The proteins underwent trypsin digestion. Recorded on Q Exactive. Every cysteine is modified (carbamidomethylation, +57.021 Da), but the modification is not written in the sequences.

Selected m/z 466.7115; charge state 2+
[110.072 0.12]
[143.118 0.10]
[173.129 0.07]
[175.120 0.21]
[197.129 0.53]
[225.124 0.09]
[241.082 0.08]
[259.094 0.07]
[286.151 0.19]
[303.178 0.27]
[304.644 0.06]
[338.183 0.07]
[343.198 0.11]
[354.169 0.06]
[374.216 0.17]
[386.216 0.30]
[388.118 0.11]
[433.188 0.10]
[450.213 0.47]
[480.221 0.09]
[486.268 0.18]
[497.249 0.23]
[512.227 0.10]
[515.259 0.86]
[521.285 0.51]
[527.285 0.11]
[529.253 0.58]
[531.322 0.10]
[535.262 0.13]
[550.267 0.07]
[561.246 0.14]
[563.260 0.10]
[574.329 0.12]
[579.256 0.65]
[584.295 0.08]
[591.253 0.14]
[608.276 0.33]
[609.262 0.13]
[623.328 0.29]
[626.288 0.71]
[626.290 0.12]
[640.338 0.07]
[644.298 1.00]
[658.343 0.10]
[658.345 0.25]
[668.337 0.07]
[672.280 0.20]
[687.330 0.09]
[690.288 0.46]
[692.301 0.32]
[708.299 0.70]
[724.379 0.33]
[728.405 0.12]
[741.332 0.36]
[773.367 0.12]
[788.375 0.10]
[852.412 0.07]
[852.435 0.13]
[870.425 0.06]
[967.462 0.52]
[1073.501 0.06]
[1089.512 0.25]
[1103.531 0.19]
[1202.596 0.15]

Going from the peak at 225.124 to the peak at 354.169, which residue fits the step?
Here the gap is 129.045, a match for glutamate (E) with its residue mass of 129.043.

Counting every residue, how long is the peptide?
Residue count: 7.

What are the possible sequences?
[-17.0265]-QIEEM[+15.9949]QR
Confidence: 99%

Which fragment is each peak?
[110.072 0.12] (?)
[143.118 0.10] (?)
[173.129 0.07] (?)
[175.120 0.21] (y1)
[197.129 0.53] (a2)
[225.124 0.09] (b2)
[241.082 0.08] (?)
[259.094 0.07] (?)
[286.151 0.19] (y2-NH3)
[303.178 0.27] (y2)
[304.644 0.06] (?)
[338.183 0.07] (?)
[343.198 0.11] (?)
[354.169 0.06] (b3)
[374.216 0.17] (?)
[386.216 0.30] (y3-CH4SO)
[388.118 0.11] (?)
[433.188 0.10] (y3-NH3)
[450.213 0.47] (y3)
[480.221 0.09] (?)
[486.268 0.18] (?)
[497.249 0.23] (?)
[512.227 0.10] (?)
[515.259 0.86] (y4-CH4SO)
[521.285 0.51] (?)
[527.285 0.11] (?)
[529.253 0.58] (?)
[531.322 0.10] (?)
[535.262 0.13] (?)
[550.267 0.07] (?)
[561.246 0.14] (y4-H2O)
[563.260 0.10] (?)
[574.329 0.12] (?)
[579.256 0.65] (y4)
[584.295 0.08] (?)
[591.253 0.14] (?)
[608.276 0.33] (?)
[609.262 0.13] (?)
[623.328 0.29] (?)
[626.288 0.71] (?)
[626.290 0.12] (?)
[640.338 0.07] (?)
[644.298 1.00] (y5-CH4SO)
[658.343 0.10] (?)
[658.345 0.25] (?)
[668.337 0.07] (?)
[672.280 0.20] (?)
[687.330 0.09] (?)
[690.288 0.46] (y5-H2O)
[692.301 0.32] (?)
[708.299 0.70] (y5)
[724.379 0.33] (?)
[728.405 0.12] (?)
[741.332 0.36] (?)
[773.367 0.12] (?)
[788.375 0.10] (?)
[852.412 0.07] (?)
[852.435 0.13] (?)
[870.425 0.06] (?)
[967.462 0.52] (?)
[1073.501 0.06] (?)
[1089.512 0.25] (?)
[1103.531 0.19] (?)
[1202.596 0.15] (?)

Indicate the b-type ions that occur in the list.
b2 and b3.

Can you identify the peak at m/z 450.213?
m/z 450.213 is identified as y3, representing the last 3 residues (MQR), charge 1+.

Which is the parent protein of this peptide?
Exostosin-2 (EXT2, Q93063), residues 384 to 390.

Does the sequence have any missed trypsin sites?
No missed sites.